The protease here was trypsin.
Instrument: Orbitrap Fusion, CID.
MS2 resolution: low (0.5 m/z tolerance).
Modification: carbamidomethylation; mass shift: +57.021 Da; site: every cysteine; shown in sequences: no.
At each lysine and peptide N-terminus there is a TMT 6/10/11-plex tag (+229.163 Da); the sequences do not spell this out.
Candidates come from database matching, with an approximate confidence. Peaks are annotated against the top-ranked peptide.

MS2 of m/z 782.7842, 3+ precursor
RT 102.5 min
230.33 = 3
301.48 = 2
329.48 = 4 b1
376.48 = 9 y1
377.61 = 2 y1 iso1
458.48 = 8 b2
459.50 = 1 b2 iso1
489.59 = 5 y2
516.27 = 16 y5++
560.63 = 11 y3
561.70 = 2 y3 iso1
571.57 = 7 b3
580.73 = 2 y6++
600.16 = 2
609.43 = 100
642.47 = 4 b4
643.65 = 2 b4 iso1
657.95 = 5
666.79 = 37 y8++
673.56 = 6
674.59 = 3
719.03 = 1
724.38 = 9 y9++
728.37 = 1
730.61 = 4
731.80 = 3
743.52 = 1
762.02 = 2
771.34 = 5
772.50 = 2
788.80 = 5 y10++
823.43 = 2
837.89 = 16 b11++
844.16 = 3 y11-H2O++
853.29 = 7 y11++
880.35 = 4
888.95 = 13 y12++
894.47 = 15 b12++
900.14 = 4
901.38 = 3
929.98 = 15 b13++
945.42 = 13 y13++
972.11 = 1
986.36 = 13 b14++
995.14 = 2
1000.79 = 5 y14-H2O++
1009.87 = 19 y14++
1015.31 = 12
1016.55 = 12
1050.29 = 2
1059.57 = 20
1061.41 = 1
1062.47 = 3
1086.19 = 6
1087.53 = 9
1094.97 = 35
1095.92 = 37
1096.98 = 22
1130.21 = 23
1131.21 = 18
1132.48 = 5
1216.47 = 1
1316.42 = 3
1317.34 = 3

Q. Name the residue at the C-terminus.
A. Lysine, K.

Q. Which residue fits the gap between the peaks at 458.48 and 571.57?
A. The distance between the peaks is 113.09, which fits the residue mass of leucine or isoleucine (L/I), 113.08.

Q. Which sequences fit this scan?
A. VELAEEDDGEKIAIK
Estimated probability: 99%

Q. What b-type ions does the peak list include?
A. b1, b2, b3, b4, b11, b12, b13 and b14.

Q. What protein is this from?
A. Serine/threonine-protein kinase WNK1 (WNK1, Q9H4A3), residues 487 to 501.

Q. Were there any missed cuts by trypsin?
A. Count: 1. Location: after K11.

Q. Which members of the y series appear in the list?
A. y1, y2, y3, y5, y6, y8, y9, y10, y11, y12, y13 and y14.